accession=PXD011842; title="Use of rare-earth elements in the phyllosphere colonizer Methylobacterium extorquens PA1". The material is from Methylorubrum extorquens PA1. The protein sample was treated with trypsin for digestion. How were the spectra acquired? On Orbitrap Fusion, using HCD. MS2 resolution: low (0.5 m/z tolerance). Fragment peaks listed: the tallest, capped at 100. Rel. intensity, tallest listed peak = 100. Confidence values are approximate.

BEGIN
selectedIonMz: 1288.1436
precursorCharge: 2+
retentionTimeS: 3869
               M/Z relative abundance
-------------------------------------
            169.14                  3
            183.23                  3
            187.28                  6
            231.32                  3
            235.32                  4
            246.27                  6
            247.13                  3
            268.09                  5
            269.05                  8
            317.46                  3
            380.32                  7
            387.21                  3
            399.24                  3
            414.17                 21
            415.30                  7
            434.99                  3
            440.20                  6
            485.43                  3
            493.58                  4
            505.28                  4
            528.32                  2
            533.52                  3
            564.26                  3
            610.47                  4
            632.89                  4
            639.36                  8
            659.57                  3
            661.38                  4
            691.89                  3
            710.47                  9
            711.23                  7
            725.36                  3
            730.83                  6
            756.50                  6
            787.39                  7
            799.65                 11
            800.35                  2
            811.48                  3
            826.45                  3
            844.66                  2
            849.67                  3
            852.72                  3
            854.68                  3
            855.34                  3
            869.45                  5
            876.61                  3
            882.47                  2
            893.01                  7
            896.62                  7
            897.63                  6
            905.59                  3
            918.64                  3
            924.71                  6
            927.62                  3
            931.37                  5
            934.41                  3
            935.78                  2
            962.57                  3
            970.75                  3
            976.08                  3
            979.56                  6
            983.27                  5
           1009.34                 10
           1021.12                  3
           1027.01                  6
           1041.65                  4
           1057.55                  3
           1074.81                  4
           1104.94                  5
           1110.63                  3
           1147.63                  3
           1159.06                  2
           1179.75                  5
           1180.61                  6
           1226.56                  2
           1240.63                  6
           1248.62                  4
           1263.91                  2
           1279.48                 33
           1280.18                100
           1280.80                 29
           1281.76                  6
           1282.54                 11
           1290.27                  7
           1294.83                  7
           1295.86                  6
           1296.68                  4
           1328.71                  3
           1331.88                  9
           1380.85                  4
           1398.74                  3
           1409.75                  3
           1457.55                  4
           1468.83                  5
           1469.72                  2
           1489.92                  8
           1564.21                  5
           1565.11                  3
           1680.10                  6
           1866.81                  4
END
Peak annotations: 169.14 -> b2-NH3, 246.27 -> y2, 317.46 -> y3, 414.17 -> y4, 415.30 -> y4+i, 485.43 -> y5, 610.47 -> b6-NH3, 639.36 -> y7, 710.47 -> y8, 799.65 -> b8, 896.62 -> y10, 962.57 -> b9, 1179.75 -> y13, 1279.48 -> precursor-H2O^2, 1294.83 -> y14, 1295.86 -> y14+i, 1409.75 -> y15, 1680.10 -> b16
Best match: QGLATRGDYFGDDALVGEAGPAPAVK [90%]
Modifications: none
Formula: C113H175N31O38
Explained intensity: 23%
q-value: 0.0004
Measured neutral mass: 2574.273 Da
Stretches of unproven order: Q1-D8, F10-G11, A14-V16, G17-E18, G20-P21, V25-K26